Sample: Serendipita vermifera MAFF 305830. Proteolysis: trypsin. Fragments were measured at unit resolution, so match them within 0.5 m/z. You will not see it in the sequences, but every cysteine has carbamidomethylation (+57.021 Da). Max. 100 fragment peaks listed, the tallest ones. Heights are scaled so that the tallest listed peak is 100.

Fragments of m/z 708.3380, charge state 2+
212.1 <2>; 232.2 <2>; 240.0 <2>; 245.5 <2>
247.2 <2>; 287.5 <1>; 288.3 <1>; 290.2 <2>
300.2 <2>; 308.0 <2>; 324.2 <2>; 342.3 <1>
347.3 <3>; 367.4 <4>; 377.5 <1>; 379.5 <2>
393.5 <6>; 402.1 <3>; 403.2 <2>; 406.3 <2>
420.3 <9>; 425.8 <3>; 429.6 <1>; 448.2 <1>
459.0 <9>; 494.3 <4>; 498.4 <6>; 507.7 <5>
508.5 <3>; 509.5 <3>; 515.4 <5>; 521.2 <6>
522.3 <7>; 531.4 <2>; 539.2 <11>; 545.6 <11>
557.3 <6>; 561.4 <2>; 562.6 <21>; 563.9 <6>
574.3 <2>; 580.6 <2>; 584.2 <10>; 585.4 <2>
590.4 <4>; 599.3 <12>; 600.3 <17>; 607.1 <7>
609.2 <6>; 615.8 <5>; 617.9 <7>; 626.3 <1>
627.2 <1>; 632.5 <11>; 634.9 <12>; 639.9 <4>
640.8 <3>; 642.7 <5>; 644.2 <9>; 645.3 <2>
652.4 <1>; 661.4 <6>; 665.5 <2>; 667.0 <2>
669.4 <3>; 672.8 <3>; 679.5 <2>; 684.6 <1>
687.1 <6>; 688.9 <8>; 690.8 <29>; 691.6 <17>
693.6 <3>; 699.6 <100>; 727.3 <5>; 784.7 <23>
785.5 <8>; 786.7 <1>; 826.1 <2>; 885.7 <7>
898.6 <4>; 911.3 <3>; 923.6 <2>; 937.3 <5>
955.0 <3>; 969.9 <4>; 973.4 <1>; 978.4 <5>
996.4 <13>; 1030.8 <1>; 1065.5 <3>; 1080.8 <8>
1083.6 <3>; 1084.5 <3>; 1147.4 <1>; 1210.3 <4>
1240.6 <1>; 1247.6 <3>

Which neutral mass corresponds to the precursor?
The m/z less the proton mass (1.00728), all multiplied by 2, is 1414.661 Da.

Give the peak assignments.
232.2 = y(2); 420.3 = y(4); 557.3 = y(5); 784.7 = y(8); 885.7 = y(9); 632.5 = b(5); 996.4 = b(9); 1083.6 = b(10); 562.6 = y(11)-H2O 2+; 644.2 = y(12)-H2O 2+; 1065.5 = b(10)-H2O; 699.6 = parent-H2O 2+

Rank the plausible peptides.
[Gln->pyro-Glu]-QYQQTGGIHSTGR
Match confidence: 0.99

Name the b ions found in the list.
b5, b9 and b10.

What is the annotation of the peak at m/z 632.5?
At m/z 632.5 the ion is b(5), which denotes the first 5 residues (QYQQT), charge 1+.